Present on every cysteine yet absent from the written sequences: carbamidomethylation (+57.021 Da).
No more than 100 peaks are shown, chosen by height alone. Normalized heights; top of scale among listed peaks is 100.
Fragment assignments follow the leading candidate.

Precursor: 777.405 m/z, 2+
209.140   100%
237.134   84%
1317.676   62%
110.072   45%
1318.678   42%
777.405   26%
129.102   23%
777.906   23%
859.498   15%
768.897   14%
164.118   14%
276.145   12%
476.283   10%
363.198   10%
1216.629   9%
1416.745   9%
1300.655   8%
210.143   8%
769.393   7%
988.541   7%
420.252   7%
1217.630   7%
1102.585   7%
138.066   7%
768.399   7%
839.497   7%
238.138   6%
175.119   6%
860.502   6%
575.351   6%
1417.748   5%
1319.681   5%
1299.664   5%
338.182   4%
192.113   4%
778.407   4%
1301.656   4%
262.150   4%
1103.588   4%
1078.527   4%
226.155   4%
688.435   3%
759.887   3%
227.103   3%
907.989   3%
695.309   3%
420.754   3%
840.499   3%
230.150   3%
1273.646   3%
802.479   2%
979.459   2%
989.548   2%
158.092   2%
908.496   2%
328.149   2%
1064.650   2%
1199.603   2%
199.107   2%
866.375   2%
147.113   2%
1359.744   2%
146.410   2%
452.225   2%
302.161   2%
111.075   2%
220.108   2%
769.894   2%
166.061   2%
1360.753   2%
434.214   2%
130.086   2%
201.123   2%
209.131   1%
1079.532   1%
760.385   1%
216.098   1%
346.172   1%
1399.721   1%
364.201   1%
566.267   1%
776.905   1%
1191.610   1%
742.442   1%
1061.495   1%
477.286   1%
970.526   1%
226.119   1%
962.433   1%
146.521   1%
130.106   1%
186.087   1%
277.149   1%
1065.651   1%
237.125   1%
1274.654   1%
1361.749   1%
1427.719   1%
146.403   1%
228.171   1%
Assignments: 209.140 -> a2+, 237.134 -> b2+, 1317.676 -> y12+, 110.072 -> imm. H, 1318.678 -> y12+ 13C, 777.405 -> prec++, 777.906 -> prec++ 13C, 859.498 -> y8+, 768.897 -> prec-NH3++, 476.283 -> y4+, 363.198 -> y3+, 1216.629 -> y11+, 1416.745 -> y13+, 1300.655 -> y12-NH3+, 210.143 -> a2+ 13C, 769.393 -> prec-NH3++ 13C, 988.541 -> y9+, 1217.630 -> y11+ 13C, 1102.585 -> y10+, 768.399 -> prec-H2O++, 238.138 -> b2+ 13C, 175.119 -> y1+, 860.502 -> y8+ 13C, 575.351 -> y5+, 1417.748 -> y13+ 13C, 1319.681 -> y12+ 13C2, 1299.664 -> y12-H2O+, 338.182 -> b3+, 778.407 -> prec++ 13C2, 1301.656 -> y12-NH3+ 13C, 262.150 -> y2+, 1103.588 -> y10+ 13C, 1078.527 -> b10+, 688.435 -> y6+, 695.309 -> b6+, 802.479 -> y7+, 979.459 -> b9+, 989.548 -> y9+ 13C, 158.092 -> y1-NH3+, 1199.603 -> y11-NH3+, 866.375 -> b8+, 452.225 -> b4+, 111.075 -> imm. H 13C, 769.894 -> prec-NH3++ 13C2, 434.214 -> b4-H2O+, 201.123 -> int VT, 1079.532 -> b10+ 13C, 216.098 -> int TN, 346.172 -> y3-NH3+, 1399.721 -> y13-NH3+, 364.201 -> y3+ 13C, 566.267 -> b5+, 1191.610 -> b11+, 1061.495 -> b10-NH3+, 477.286 -> y4+ 13C, 970.526 -> y9-H2O+, 962.433 -> b9-NH3+
Proposed peptide: HVTNNEGNLVITSR (prob. 0.99)
Theoretical neutral mass: 1552.7958 Da; Explained intensity: 81%; Protein: DNA-directed RNA polymerase subunit beta' (rpoC, B6ENR2); Position in protein: 965-978; Species: Aliivibrio salmonicida; Residues whose order the peaks leave open: none

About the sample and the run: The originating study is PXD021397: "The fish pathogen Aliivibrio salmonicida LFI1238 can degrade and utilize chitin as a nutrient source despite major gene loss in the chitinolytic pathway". Sample species: Aliivibrio salmonicida LFI1238. Recorded for this sample: strain: LFI1238; medium: minimal medium with 1% beta-chitin as sole carbon source; time: mid-exponential phase. Cleavage enzyme: trypsin. Acquisition: HCD on Q Exactive.